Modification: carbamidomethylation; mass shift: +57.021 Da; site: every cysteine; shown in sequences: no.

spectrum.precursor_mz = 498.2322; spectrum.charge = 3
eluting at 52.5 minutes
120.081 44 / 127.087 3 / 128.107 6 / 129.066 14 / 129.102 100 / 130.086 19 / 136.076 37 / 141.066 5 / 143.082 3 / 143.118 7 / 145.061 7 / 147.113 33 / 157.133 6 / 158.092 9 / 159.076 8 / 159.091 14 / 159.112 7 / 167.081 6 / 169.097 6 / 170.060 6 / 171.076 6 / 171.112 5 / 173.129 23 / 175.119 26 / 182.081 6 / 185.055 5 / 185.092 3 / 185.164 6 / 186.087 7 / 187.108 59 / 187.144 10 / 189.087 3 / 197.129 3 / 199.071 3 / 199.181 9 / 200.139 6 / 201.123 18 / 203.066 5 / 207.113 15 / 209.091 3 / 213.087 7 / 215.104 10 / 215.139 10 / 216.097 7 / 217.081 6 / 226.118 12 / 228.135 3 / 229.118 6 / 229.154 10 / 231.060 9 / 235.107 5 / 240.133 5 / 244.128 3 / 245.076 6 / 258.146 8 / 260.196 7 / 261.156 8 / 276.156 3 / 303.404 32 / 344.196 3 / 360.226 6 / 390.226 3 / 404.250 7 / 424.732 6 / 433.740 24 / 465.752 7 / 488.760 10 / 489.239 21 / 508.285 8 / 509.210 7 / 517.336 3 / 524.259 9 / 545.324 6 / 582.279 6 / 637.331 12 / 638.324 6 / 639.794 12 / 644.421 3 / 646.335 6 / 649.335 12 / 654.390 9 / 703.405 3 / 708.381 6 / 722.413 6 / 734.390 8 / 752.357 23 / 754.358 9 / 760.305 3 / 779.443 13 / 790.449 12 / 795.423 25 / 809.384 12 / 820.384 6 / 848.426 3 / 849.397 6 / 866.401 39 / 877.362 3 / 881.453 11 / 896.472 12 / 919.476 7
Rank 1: DVDDEESWIKEK (firm)
Mods: none
Chemical formula: C64H97N15O26
Monoisotopic mass: 1491.6729 Da
Explained intensity: 27%
Backbone bonds with an ion: 9 of 11
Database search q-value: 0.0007
Labelled peaks: 129.102 is y1-H2O | 187.108 is a2 | 147.113 is y1 | 130.086 is y1-NH3 | 159.091 is immonium W | 790.449 is y6 | 639.794 is y10^2+ | 215.104 is b2 | 258.146 is y2-H2O | 919.476 is y7 | 404.250 is y3 | 582.279 is y9^2+ | 703.405 is y5 | 276.156 is y2 | 517.336 is y4

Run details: Digest: trypsin. Tandem mass spectra were obtained by HCD.